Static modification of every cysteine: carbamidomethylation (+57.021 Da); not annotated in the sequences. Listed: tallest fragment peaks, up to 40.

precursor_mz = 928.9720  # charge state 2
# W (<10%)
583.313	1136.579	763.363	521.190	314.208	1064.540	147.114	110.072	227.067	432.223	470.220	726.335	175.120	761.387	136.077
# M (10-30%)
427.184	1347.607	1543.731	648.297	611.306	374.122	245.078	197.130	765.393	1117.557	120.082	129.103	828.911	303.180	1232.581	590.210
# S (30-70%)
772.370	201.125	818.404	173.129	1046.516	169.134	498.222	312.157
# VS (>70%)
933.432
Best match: SLLPVDDAIN[+0.9840]GLSEEQR
Confidence: confident
Other contenders: -
Formula: C78H129N21O31; Monoisotopic mass: 1855.9163 Da; Error: +7.1 ppm; Matched intensity: 79%; Backbone bonds with an ion: 13 of 16; Observed mass: 1855.929 Da; Residues whose order the peaks leave open: S1-L2, P4-V5, S13-E14
Labelled peaks: 933.432 y8+, 772.370 y14++, 201.125 b2+, 818.404 y7+, 173.129 a2+, 1046.516 y9+, 169.134 internal PV-CO, 498.222 internal PVDDA, 312.157 internal PVD, 427.184 internal PVDD, 1347.607 y12+, 1543.731 y14+, 648.297 y5+, 611.306 internal PVDDAI, 197.130 internal PV, 1117.557 y10+, 828.911 y15++, 303.180 y2+, 1232.581 y11+, 763.363 y14-H2O++, 314.208 b3+, 432.223 y3+, 175.120 y1+, 761.387 y6+

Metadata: In terms of species, the sample is from Homo sapiens. Sample conditions: method: Q Exactive, LC-MS/MS. The method of fragmentation was HCD.